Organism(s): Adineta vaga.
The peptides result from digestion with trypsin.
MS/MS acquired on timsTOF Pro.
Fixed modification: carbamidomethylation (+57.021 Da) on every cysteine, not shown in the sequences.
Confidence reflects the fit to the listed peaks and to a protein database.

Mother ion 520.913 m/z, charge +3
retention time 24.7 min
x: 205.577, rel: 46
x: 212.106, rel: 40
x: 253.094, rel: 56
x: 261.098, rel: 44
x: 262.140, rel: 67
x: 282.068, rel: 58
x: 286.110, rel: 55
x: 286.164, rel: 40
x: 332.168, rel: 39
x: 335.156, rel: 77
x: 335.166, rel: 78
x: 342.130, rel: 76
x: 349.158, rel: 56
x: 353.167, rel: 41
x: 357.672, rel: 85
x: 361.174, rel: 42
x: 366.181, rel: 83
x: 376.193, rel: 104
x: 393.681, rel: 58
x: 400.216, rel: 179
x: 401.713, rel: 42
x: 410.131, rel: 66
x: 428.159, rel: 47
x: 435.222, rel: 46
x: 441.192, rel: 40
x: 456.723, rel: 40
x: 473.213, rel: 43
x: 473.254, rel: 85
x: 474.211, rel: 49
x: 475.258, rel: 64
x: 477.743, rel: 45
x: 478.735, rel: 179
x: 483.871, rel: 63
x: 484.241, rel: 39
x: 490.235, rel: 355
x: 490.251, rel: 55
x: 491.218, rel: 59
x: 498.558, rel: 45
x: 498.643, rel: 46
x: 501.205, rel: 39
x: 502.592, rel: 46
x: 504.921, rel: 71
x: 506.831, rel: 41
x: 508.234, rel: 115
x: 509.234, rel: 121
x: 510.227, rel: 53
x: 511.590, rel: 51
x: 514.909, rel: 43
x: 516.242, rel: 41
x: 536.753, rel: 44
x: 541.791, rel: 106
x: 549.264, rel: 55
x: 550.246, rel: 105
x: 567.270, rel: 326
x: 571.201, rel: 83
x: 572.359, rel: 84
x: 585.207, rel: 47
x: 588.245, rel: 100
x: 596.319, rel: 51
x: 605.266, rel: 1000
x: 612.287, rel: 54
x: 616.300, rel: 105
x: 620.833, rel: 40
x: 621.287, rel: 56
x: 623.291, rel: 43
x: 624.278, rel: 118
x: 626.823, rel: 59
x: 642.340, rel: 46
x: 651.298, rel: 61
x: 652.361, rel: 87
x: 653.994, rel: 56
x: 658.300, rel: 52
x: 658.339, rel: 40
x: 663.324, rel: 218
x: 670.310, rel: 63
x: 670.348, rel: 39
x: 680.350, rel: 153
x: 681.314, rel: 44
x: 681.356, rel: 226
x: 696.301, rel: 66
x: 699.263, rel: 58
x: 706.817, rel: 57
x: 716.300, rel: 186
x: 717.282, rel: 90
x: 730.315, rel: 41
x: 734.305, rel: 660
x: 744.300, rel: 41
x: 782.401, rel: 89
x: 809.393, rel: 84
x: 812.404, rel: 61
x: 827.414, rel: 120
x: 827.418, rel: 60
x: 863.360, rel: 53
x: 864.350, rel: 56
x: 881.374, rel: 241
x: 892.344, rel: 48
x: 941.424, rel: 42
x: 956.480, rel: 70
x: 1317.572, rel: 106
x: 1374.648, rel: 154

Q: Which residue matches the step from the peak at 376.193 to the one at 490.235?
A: Subtraction gives 114.042, which matches the residue mass of asparagine (N) (114.043).

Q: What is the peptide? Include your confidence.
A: WKHDLFEDNSNR
ID confidence: 0.99
Also possible: -

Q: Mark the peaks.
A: y3 = 376.193 | y4 = 490.235 | y5 = 605.266 | y6 = 734.305 | y7 = 881.374 | y7^2 = 441.192 | y11 = 1374.648 | b4 = 567.270 | b5 = 680.350 | b6 = 827.418 | b7 = 956.480 | b7^2 = 478.735 | y4-NH3 = 473.213 | y5-NH3 = 588.245 | y6-H2O = 716.300 | y6-NH3 = 717.282 | y7-H2O = 863.360 | y7-NH3 = 864.350 | b3-NH3 = 435.222 | b4-H2O = 549.264 | b4-NH3 = 550.246 | b5-NH3 = 663.324 | b5-NH3^2 = 332.168 | a5 = 652.361 | p-H2O^3 = 514.909 | internal HD = 253.094

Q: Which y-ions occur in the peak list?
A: y3, y4, y5, y6, y7 and y11.